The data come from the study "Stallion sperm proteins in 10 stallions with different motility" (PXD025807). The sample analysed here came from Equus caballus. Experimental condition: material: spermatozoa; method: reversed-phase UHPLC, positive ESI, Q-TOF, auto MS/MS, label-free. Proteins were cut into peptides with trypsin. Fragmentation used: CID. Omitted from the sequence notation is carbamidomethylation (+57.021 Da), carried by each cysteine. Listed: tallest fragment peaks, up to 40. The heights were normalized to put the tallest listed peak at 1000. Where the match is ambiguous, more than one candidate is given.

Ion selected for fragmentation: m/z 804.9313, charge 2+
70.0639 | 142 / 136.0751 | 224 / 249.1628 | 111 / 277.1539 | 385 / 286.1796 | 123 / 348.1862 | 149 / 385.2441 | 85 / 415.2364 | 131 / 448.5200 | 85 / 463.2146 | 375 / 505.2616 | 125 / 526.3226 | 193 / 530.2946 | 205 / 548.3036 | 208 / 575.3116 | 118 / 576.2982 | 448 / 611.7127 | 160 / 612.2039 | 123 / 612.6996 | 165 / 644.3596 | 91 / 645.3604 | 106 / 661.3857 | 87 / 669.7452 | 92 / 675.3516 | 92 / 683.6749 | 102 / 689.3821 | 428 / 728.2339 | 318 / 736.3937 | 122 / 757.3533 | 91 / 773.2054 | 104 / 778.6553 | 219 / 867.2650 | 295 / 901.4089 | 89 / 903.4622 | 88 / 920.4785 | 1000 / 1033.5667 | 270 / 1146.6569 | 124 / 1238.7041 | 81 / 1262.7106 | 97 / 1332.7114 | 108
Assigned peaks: immonium P 70.0639 | immonium Y 136.0751 | a2 249.1628 | b2 277.1539 | b3 348.1862 | b4 463.2146 | a5 548.3036 | b5 576.2982 | a6 661.3857 | b6 689.3821 | y6 736.3937 | y8-NH3 903.4622 | y8 920.4785 | y9 1033.5667 | y10 1146.6569 | y12 1332.7114
Peptide matches:
1) YLADLLPSVFDSLR: 0.90
Mods: none; Cleavages seen: 6 of 13; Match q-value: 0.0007; Residues whose order the peaks leave open: Y1-L2, P7-S8, V9-R14